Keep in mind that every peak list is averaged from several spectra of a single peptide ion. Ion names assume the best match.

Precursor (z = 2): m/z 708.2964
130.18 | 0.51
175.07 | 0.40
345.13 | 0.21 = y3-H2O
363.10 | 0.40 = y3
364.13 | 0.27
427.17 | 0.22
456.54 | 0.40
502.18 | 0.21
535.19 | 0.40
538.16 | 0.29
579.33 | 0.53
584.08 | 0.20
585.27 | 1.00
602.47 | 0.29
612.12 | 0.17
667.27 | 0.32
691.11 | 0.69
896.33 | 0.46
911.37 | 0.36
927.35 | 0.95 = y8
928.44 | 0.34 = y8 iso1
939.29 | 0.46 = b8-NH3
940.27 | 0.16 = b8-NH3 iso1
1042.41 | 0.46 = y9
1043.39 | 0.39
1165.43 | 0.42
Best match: QNMDDTNHPESK (0.90)
PTMs: none
Formula: C55H86N18O24S
Share of listed intensity explained: 28%
Order not fixed by the main ion series: Q1-M3, D5-P9, E10-K12

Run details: Sample from Zea mays. Precursors were fragmented using HCD. Low-resolution MS/MS; allow 0.5 m/z on fragment masses.